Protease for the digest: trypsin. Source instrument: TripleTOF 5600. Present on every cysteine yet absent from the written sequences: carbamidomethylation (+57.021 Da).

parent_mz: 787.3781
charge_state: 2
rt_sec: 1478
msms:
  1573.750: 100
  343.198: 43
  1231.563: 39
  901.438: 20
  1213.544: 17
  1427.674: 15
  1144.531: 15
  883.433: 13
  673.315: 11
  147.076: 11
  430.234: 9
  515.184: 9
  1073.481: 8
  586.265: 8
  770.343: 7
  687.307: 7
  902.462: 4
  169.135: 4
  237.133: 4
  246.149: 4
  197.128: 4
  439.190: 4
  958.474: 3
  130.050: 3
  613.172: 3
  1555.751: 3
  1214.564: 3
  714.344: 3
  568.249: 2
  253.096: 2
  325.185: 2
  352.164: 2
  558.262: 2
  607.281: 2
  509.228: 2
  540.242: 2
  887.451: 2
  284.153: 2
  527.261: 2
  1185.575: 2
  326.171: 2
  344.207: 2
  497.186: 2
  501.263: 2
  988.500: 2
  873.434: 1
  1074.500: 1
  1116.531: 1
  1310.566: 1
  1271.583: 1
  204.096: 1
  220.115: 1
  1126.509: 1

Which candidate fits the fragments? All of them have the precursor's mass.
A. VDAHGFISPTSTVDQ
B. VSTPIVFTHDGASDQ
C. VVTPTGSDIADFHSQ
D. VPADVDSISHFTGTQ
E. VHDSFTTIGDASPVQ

It is E, VHDSFTTIGDASPVQ.

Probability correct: 99%
Peak annotations: {"130.050": "y1-NH3", "147.076": "y1", "169.135": "internal PV-CO", "197.128": "internal PV", "237.133": "b2", "246.149": "y2", "325.185": "y3-H2O", "326.171": "y3-NH3", "343.198": "y3", "352.164": "b3", "430.234": "y4", "439.190": "b4", "501.263": "y5", "568.249": "b5-H2O", "586.265": "b5", "607.281": "b12-H2O 2+", "673.315": "y7", "687.307": "b6", "714.344": "b14 2+", "770.343": "b7-H2O", "883.433": "b8-H2O", "887.451": "y9", "901.438": "b8", "958.474": "b9", "988.500": "y10", "1073.481": "b10", "1116.531": "a11", "1126.509": "b11-H2O", "1144.531": "b11", "1213.544": "b12-H2O", "1231.563": "b12", "1427.674": "b14", "1573.750": "precursor"}